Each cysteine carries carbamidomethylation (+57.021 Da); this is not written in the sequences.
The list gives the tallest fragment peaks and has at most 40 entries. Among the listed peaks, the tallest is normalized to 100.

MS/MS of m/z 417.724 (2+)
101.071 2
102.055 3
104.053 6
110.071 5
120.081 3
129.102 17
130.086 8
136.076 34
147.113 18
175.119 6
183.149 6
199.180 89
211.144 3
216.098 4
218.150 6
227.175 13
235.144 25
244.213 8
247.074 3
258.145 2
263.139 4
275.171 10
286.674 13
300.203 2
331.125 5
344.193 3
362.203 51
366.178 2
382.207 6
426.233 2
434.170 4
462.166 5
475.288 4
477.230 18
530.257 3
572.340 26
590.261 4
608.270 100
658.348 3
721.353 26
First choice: LIMDSGAK
Estimated probability: 99%
Not ruled out: none close
Molecular formula: C35H63N9O12S | Theoretical neutral mass: 833.4317 Da | Matched intensity: 69% | Bond coverage: 7 of 7 | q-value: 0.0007
Explained peaks:
- y6, 608.270
- a2, 199.180
- y4, 362.203
- y7, 721.353
- y1, 147.113
- y5, 477.230
- y1-H2O, 129.102
- b2, 227.175
- y3, 275.171
- y1-NH3, 130.086
- y2, 218.150
- imm. M, 104.053
- int. DSGA, 331.125
- y6-H2O, 590.261
- int. SGA, 216.098
- int. MD, 247.074
- y4-H2O, 344.193
- y3-NH3, 258.145

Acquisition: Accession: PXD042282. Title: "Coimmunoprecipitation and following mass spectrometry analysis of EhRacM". The sample was taken from Entamoeba histolytica HM-1:IMSS. Recorded for this sample: strain: HM-1:IMSS; material: trophozoites; genotype: empty vector (pEhEx-HA mock); treatment: DSP crosslinking; medium: BIS medium; extract: anti-HA co-immunoprecipitation eluate. Proteolytic enzyme: trypsin. Acquired on Orbitrap Fusion Lumos.